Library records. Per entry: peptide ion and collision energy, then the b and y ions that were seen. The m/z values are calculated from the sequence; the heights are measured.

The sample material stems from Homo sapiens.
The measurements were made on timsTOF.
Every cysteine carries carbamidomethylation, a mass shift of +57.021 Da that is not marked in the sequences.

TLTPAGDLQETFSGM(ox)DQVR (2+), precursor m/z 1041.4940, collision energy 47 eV
721.3298(954) = y6
808.3618(500) = y7
955.4302(477) = y8
1026.5103(1000) = b10
1274.6263(314) = b12

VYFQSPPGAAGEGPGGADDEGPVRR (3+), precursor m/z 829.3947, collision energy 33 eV
263.1390(406) = b2
410.2074(602) = b3
414.7198(867) = y7 2+
538.2660(195) = b4
584.3627(398) = y5
613.2996(453) = y12 2+
625.2980(1000) = b5
641.8104(945) = y13 2+
713.4053(555) = y6
722.3508(469) = b6
770.3610(258) = y16 2+
828.4323(328) = y7
834.3903(570) = y18 2+
882.9166(484) = y19 2+
931.4430(977) = y20 2+
974.9590(695) = y21 2+
1038.9883(625) = y22 2+
1112.5225(508) = y23 2+
1282.6134(86) = y13

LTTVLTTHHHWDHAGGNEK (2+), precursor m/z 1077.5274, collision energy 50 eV
447.2198(300) = y4
504.2412(283) = y5
575.2784(475) = y6
712.3373(292) = y7
827.3642(1000) = y8
867.4935(275) = b8
1004.5524(292) = b9
1141.6113(608) = b10
1150.5024(167) = y10
1525.6680(417) = y13

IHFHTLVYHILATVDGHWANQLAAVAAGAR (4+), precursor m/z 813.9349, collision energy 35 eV
398.2187(832) = b3
574.8036(1000) = b9 2+
615.3573(937) = y7
686.3944(547) = y8
909.4885(221) = b16 2+
939.9821(610) = y19 2+

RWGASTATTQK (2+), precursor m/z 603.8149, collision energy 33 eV
376.2191(262) = y3
400.2092(490) = b3
471.2463(371) = b4
477.2668(267) = y4
548.3038(248) = y5
558.2783(282) = b5
649.3516(267) = y6
659.3260(480) = b6
730.3631(525) = b7
831.4108(1000) = b8
864.4421(45) = y9
932.4584(569) = b9
1050.5215(327) = y10
1060.5171(520) = b10

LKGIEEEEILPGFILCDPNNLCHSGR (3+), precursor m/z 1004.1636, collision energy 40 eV
412.2918(275) = b4
422.1982(153) = y7 2+
527.7460(1000) = y9 2+
585.2595(481) = y10 2+
616.2620(302) = y5
665.2748(309) = y11 2+
670.3770(214) = b6
721.8168(378) = y12 2+
784.9321(824) = b14 2+
799.4196(156) = b7
880.4038(252) = y15 2+
928.4622(176) = b8
928.9302(538) = y16 2+
985.4722(336) = y17 2+
1041.5463(206) = b9
1042.0143(275) = y18 2+
1054.4847(141) = y9
1154.6304(95) = b10
1300.0994(153) = y22 2+
1329.5422(92) = y11
1385.1522(248) = y24 2+
1442.6263(99) = y12
1455.7729(111) = b13

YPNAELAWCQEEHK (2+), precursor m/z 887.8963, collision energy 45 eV
375.1663(598) = b3
413.2143(279) = y3
542.2569(467) = y4
575.2460(475) = b5
670.3155(779) = y5
759.3672(1000) = b7
830.3461(344) = y6
945.4465(90) = b8
1016.4254(451) = y7
1087.4625(312) = y8
1200.5466(410) = y9
1329.5892(402) = y10
1514.6693(336) = y12

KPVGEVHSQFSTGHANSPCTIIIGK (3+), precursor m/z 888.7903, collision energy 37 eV
325.2234(1000) = b3
655.8479(731) = y12 2+
781.8892(787) = b15 2+
882.4266(759) = b17 2+
962.5054(324) = b9
1028.0074(370) = y19 2+
1102.5925(685) = y10
1118.0342(593) = b21 2+
1142.0630(648) = y21 2+
1173.6296(213) = y11
1174.5763(657) = b22 2+
1220.1079(259) = y23 2+
1231.1183(824) = b23 2+

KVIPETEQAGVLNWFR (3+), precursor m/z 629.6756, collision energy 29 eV
527.2824(748) = b10 2+
567.3501(388) = b5
622.3096(534) = y4
735.3937(689) = y5
773.8860(612) = y13 2+
891.4835(1000) = y7

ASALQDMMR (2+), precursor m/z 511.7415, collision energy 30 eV
306.1594(333) = y2
437.1999(384) = y3
471.2562(98) = b5
552.2269(408) = y4
586.2831(122) = b6
680.2855(1000) = y5
793.3695(541) = y6
864.4066(537) = y7
951.4387(110) = y8

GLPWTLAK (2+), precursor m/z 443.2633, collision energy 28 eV
331.2340(453) = y3
432.2816(1000) = y4
454.2449(556) = b4
618.3610(547) = y5
715.4138(727) = y6

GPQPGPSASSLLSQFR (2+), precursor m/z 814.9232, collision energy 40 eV
283.1401(388) = b3
380.1928(380) = b4
537.2780(1000) = y4
850.4781(411) = y7
937.5101(512) = y8
1008.5472(209) = y9
1095.5793(341) = y10
1192.6321(357) = y11
1249.6536(194) = y12